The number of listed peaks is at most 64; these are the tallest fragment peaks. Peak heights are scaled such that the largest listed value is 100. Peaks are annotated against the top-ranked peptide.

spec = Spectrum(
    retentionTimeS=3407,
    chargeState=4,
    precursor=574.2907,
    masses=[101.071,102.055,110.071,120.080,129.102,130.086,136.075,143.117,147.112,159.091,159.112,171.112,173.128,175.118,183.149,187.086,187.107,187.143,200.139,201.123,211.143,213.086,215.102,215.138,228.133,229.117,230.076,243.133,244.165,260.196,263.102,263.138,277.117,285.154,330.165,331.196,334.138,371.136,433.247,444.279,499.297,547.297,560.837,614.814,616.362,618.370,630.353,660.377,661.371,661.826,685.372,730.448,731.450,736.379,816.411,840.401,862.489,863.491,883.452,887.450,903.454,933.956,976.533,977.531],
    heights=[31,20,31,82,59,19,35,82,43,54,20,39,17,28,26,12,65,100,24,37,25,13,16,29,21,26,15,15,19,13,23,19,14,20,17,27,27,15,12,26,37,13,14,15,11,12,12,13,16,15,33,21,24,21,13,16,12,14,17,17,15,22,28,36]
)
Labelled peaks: y1 +K = 147.112, y3 +PS = 331.196, y11^2+ = 661.826, y14^2+ +EEV = 840.401, b2 +TI = 215.138, b3 +D = 330.165, y1-18 = 129.102, y1-17 = 130.086, a2 = 187.143, immonium E = 102.055, immonium H = 110.071, immonium F = 120.080, immonium Y = 136.075
Proposed peptide: TIDVSVEEVFSHTMKPYPSK, probability 90%
Elemental formula: C103H160N24O33S; Calculated mass: 2293.1300 Da; Error: +1.6 ppm; Cleavages seen: 6 of 19; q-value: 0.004; Precursor neutral mass: 2293.134 Da

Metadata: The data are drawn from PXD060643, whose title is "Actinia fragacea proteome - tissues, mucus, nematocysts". The sample was sourced from Actinia fragacea. The sample: extract: SDT buffer protein extract, trypsin digest. Protease for the digest: trypsin. Instrument used: Q Exactive HF.